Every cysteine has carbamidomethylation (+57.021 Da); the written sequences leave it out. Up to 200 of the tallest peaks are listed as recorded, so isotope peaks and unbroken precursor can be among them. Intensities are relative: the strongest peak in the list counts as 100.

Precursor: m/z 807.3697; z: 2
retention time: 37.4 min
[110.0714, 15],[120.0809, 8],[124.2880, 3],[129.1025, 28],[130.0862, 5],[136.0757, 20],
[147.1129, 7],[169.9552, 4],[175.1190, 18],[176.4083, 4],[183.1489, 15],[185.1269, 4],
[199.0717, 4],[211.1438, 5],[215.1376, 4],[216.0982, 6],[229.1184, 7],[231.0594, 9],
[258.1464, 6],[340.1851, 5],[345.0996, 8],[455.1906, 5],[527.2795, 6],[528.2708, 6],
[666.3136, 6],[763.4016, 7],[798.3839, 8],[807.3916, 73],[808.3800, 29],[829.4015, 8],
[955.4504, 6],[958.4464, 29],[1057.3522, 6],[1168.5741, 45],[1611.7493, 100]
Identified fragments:
* 147.1129 = y1
* 829.4015 = y6
* 958.4464 = y7
* 1168.5741 = y9
* 231.0594 = b2
* 345.0996 = b4
* 129.1025 = y1-H2O
* 130.0862 = y1-NH3
* 258.1464 = y2-H2O
* 216.0982 = internal-GGT
* 340.1851 = internal-PIE
* 455.1906 = internal-YYQ
* 136.0757 = Y immonium
Best match: DDGGTPIEYYQVEK
Reliability: 90%
PTMs: none
Molecular formula: C71H104N16O27
Calculated monoisotopic mass: 1612.7257 Da
Explained intensity: 35%
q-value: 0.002
Organism: Apis mellifera
Stretches of unproven order: P6-I7, Y9-E13

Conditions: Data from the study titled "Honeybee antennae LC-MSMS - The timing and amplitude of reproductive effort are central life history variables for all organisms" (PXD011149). The sample under study is from Apis mellifera. The enzyme used for digestion was trypsin. The spectra were recorded on Q Exactive.